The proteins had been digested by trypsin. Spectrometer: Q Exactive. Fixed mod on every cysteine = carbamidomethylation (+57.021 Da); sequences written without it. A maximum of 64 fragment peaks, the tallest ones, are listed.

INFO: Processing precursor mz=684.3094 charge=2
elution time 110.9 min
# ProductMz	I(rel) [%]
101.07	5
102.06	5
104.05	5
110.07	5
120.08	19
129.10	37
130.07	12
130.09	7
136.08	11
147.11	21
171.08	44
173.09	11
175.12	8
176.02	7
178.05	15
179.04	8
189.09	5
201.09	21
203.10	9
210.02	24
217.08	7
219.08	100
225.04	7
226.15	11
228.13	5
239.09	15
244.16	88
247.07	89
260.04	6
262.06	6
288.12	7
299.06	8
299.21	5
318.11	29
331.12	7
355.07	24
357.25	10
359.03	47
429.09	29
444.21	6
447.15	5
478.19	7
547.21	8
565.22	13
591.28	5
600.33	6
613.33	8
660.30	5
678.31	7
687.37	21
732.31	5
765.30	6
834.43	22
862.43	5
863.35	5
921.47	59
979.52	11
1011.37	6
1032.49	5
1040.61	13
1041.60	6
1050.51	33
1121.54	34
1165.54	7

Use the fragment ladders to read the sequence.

The neutral mass calculated from the precursor m/z 684.3094 and charge 2+ is 1366.604 Da.

y ladder as read from the C-terminus, with water plus a proton (19.018) as the base:
y1 147.11: +128.09 = K
y2 244.16: +97.05 = P
y3 357.25: +113.09 = L/I
y5 600.33: +243.08 = perhaps D + Q, or E + N (order unknown)
y6 687.37: +87.04 = S
y7 834.43: +147.06 = F
y8 921.47: +87.04 = S
y9 1050.51: +129.04 = E
y10 1121.54: +71.03 = A
From the end of the y ladder to the whole peptide (MH+): 246.07 = perhaps D + M (order unknown)

Take a proton (1.007) as the start and read the b series from the N-terminus:
b2 247.07: +246.06 = perhaps D + M (order unknown)
b3 318.11: +71.04 = A
b4 447.15: +129.04 = E
b 1011.37: +564.22 = a gap, not read here
Step from the last b ion to MH+ less water: 338.23 = a gap, not read here

These singly charged ions give only part of the sequence: <246.06>AESFS<243.08>LPK. I and L are not distinguished.

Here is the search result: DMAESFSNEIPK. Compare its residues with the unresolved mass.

Gap 246.06 -> DM (246.067)
Gap 243.08 -> NE (243.086)
Its calculated mass is 1366.607 Da, and the precursor gives 1366.604.

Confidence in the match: 99%
Peak assignments: [(102.06, "imm. E"), (104.05, "imm. M"), (120.08, "imm. F"), (129.10, "y1-H2O"), (130.09, "y1-NH3"), (147.11, "y1"), (173.09, "int(AE-CO)"), (189.09, "int(ES-CO)"), (201.09, "int(AE)"), (217.08, "int(ES)"), (219.08, "a2"), (226.15, "y2-H2O"), (244.16, "y2"), (247.07, "b2"), (288.12, "int(AES)"), (318.11, "b3"), (331.12, "int(SNE)"), (357.25, "y3"), (444.21, "int(SNEI)"), (447.15, "b4"), (478.19, "int(FSNE)"), (600.33, "y5"), (687.37, "y6"), (834.43, "y7"), (921.47, "y8"), (1011.37, "b9"), (1032.49, "y9-H2O"), (1050.51, "y9"), (1121.54, "y10")]